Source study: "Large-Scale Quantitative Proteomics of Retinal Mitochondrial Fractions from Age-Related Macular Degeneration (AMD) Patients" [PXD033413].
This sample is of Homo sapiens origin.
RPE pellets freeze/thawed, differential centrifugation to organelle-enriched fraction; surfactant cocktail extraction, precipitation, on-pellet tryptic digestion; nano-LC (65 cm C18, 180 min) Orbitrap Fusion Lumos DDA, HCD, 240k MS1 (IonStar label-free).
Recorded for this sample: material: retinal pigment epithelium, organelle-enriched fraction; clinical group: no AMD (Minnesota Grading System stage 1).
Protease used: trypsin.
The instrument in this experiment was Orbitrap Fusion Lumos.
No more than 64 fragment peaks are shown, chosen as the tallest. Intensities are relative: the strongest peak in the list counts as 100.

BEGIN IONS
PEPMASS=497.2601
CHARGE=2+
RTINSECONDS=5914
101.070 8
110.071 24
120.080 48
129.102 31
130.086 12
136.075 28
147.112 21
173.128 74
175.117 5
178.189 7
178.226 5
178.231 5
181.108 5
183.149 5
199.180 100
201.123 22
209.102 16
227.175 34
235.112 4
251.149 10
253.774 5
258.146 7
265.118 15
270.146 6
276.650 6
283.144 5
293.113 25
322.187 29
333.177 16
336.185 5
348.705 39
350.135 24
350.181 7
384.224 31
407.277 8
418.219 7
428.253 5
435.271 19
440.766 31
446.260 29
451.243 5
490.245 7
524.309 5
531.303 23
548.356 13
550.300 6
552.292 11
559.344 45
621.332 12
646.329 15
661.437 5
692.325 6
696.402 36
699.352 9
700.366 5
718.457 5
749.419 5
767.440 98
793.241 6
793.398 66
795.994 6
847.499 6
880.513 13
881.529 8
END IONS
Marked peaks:
y1 +R 175.117
y3 +WG 418.219
y4 +I 531.303
y5 +D 646.329
y6 +F 793.398
b2 +TV 201.123
a2 173.128
immonium F 120.080
ID: TVFDIWGR (99%)
Modified residues: none | Molecular formula: C47H68N12O12 | Theoretical neutral mass: 992.5080 Da | Share of listed intensity explained: 22% | Backbone bonds with an ion: 5 of 7 | From protein: Patatin-like phospholipase domain-containing protein 7 (PNPLA7, Q6ZV29) | Species: Homo sapiens